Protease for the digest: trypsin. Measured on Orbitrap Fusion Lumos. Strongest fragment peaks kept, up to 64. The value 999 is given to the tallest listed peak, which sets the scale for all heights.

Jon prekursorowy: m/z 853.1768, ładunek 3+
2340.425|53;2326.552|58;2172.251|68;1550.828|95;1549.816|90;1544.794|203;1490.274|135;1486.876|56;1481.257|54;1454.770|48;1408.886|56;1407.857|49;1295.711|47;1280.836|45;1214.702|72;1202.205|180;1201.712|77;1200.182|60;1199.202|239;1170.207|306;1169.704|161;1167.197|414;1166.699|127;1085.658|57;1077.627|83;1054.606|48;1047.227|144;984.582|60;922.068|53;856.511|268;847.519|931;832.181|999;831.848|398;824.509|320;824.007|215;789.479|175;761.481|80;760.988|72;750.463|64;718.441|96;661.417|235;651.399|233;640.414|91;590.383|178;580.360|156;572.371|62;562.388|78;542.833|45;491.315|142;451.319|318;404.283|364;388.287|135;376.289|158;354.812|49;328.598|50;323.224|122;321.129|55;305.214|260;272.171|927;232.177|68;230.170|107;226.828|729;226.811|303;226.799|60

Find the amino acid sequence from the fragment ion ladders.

Precursor at m/z 853.1768 and 3+, hence neutral mass 2556.509 Da.

y fragments, read from the C-terminus, starting with one water and one proton (19.018):
y1 451.319: +432.301 = K(+304.21)
y2 580.360: +129.041 = E
y3 651.399: +71.039 = A
y4 750.463: +99.064 = V
y5 847.519: +97.056 = P
Spacing between the final y ion and MH+: 1710.00 = a gap, not read here

Start at 1.007 (a proton) and follow the b series from the N-terminus:
b1 404.283: +403.276 = V with the terminal +304.21
b2 491.315: +87.032 = S
b3 590.383: +99.068 = V
b4 661.417: +71.034 = A
b5 718.441: +57.024 = G
b6 789.479: +71.038 = A

Joining the ladders at b 789.479 and y 847.519: 921.53 = a gap, not read here

Combined: [TMTpro]-VSVAGA{921.53}PVAEK[TMTpro]. These steps give only the mass of each gap.

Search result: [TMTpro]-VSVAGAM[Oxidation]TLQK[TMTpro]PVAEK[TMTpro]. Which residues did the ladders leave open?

M[Oxidation]TLQK[TMTpro] accounts for the 921.53 gap (calc. 921.528).
The whole peptide comes to 2556.513 Da, against 2556.509 measured.

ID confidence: 0.99
Marked peaks:
ion	m/z
intact tag	305.21
a1+	376.29
b1+	404.28
y1+	451.32
b2+	491.32
a3+	562.39
b3-H2O+	572.37
y2+	580.36
b3+	590.38
y6++	640.41
y3+	651.40
b4+	661.42
b5+	718.44
y4+	750.46
y8++	760.99
a6+	761.48
b6+	789.48
precursor-CH4SO+++	831.85
precursor-CH4SO+++ isotope	832.18
y5+	847.52
y13++	984.58
y15++	1077.63
b10-CH4SO+	1214.70